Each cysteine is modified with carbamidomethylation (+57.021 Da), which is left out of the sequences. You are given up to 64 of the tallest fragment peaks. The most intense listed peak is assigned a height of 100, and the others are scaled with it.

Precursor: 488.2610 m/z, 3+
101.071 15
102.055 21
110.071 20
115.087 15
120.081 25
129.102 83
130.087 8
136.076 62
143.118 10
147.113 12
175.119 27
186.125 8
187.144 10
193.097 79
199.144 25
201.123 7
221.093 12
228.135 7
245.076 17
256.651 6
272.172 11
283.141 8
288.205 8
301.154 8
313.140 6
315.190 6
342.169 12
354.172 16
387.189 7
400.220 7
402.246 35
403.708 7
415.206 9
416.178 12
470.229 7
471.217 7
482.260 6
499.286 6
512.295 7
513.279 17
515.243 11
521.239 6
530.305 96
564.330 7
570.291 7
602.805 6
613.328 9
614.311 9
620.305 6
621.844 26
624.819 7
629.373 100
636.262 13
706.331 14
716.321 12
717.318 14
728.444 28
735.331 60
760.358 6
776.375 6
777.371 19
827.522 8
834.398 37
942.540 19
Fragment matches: y(1) (175.119), y(2) (288.205), y(3) (402.246), y(4) (530.305), y(5) (629.373), y(5)^2 (315.190), y(6) (728.444), y(7) (827.522), y(8) (942.540), y(10)^2 (564.330), y(11)^2 (621.844), b(2) (221.093), b(5) (521.239), b(6) (636.262), b(7) (735.331), b(8) (834.398), y(4)-H2O (512.295), y(4)-NH3 (513.279), y(11)-NH3^2 (613.328), b(7)-H2O (717.318), a(2) (193.097), prec-H2O^3 (482.260), int GK (186.125), int VV (199.144), int VQ (228.135), int DGK (301.154), int GKDV (400.220), int DGKD (416.178), immonium Q (101.071), immonium Y (136.076)
Leading candidate: GYDGKDVVVQNLR
Certainty: secure, 99%
PTMs: none; Molecular formula: C63H103N19O21; Mass error: +2.4 ppm; Matched intensity: 64%; Bond coverage: 10 of 12

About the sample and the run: Bead-beating lysis in 5% SDS, S-Trap digestion with trypsin, 1 µg peptides on 75 cm PepMap C18 nanoLC, 140 min gradient, Orbitrap Exploris 480 DDA top-15. The sample: material: tempeh; extract: SDS lysate, S-Trap tryptic peptides. For digestion, trypsin was used. MS2 spectra: HCD, acquired on Orbitrap Exploris 480.